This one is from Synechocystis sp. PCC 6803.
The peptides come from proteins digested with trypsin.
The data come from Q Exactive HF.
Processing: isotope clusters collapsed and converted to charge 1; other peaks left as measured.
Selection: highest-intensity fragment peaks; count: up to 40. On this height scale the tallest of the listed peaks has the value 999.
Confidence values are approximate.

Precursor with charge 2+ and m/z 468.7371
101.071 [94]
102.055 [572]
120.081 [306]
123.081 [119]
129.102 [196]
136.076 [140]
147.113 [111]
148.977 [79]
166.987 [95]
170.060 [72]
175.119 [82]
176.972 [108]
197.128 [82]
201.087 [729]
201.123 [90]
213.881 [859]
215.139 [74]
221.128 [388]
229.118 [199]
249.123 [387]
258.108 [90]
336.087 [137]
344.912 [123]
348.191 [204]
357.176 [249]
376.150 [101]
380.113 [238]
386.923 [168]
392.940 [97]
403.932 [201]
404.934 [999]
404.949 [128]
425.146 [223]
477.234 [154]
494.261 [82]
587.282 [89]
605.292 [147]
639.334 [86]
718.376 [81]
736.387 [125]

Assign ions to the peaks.
* 201.087 = y2-H2O
* 102.055 = E immonium
* 221.128 = a2
* 249.123 = b2
* 120.081 = F immonium
* 357.176 = int(VEQ)
* 348.191 = b3
* 477.234 = b4
* 605.292 = b5
* 101.071 = Q immonium
* 587.282 = b5-H2O
* 718.376 = b6

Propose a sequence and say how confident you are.
TFVEQIEA (high)

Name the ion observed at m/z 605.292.
m/z: 605.292 | Ion: b5 | Description: the first 5 residues (TFVEQ), charge 1+